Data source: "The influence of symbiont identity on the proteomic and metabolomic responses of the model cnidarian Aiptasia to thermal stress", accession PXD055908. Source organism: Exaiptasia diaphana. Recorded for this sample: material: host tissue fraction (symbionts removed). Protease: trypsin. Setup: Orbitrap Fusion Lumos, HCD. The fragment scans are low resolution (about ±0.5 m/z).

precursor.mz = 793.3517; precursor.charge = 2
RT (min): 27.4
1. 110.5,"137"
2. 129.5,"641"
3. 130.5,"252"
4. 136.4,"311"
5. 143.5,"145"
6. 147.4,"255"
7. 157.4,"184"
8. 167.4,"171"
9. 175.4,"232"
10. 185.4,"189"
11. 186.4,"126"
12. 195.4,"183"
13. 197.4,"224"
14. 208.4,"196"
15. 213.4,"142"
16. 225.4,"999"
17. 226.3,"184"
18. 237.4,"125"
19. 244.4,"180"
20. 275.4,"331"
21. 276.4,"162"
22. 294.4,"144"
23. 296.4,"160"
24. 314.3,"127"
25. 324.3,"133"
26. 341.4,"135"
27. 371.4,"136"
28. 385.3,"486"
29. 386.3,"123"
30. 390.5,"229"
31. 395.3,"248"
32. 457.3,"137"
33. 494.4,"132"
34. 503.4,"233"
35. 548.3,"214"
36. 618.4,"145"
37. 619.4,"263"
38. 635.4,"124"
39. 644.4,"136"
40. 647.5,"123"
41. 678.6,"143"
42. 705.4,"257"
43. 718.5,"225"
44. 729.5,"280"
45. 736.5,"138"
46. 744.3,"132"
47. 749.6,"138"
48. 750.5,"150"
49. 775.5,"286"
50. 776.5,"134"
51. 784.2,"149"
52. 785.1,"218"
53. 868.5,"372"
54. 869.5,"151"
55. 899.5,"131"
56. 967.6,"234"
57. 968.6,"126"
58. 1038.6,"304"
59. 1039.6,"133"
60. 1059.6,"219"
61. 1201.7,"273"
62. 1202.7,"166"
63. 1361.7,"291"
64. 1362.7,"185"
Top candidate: SHC(cam)YAVYSDIDGAK
Estimated probability: 0.99
Other candidates: n/a
Mods: carbamidomethylation on C3 | Chemical formula: C68H100N18O24S | Matched intensity: 43%
Assignments: 136.4 = Imm-Y, 225.4 = b(2), 275.4 = y(3), 385.3 = b(3), 386.3 = b(3) M+1, 390.5 = y(4), 503.4 = y(5), 548.3 = b(4), 618.4 = y(6), 619.4 = b(5), 705.4 = y(7), 718.5 = b(6), 868.5 = y(8), 869.5 = y(8) M+1, 967.6 = y(9), 1038.6 = y(10), 1039.6 = y(10) M+1, 1201.7 = y(11), 1202.7 = y(11) M+1, 1361.7 = y(12), 1362.7 = y(12) M+1